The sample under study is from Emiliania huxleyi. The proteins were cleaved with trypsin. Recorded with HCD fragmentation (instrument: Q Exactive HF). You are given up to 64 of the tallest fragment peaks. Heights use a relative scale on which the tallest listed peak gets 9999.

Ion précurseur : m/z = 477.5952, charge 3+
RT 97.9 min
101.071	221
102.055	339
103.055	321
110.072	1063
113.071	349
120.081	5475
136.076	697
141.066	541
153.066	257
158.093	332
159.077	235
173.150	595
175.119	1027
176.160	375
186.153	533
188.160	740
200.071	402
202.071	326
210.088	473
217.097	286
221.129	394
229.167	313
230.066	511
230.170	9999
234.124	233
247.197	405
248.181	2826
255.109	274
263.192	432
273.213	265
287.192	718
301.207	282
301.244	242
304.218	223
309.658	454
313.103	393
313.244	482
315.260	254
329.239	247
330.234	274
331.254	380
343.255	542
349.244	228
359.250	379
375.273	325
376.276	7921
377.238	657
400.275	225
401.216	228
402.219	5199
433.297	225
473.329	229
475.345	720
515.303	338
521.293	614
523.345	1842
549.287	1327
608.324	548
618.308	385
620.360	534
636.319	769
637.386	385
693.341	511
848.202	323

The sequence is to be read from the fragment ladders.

Precursor: m/z 477.5952; charge: 3+; neutral mass: 1429.764 Da.

y ladder (C-terminus first), start = water + proton (19.018):
y1 376.276: +357.258 = K(+229.16)
y2 523.345: +147.069 = F
y3 637.386: +114.041 = N
Subtracting the last y ion from MH+: 793.39 = an unread stretch

The b ions, taken from the N-terminus, build up from a proton (1.007):
b1 287.192: +286.185 = G with the terminal +229.16
b2 402.219: +115.027 = D
b3 549.287: +147.068 = F
b4 636.319: +87.032 = S
b5 693.341: +57.022 = G

Joining the ladders at b 693.341 and y 637.386: 101.05 = T

Match = [+229.1629]-GDFSGTNFK[+229.1629], mass (calc.) = 1429.761 Da.

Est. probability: 0.99
Annotation:
376.276	y1 +K[+229.1629]
523.345	y2 +F
637.386	y3 +N
287.192	b1 +[+229.1629]-G
402.219	b2 +D
549.287	b3 +F
636.319	b4 +S
693.341	b5 +G
359.250	y1-17
620.360	y3-17
618.308	b4-18
521.293	a3
608.324	a4
141.066	internal GT-18
159.077	internal GT
120.081	imm(F)
230.170	tag ion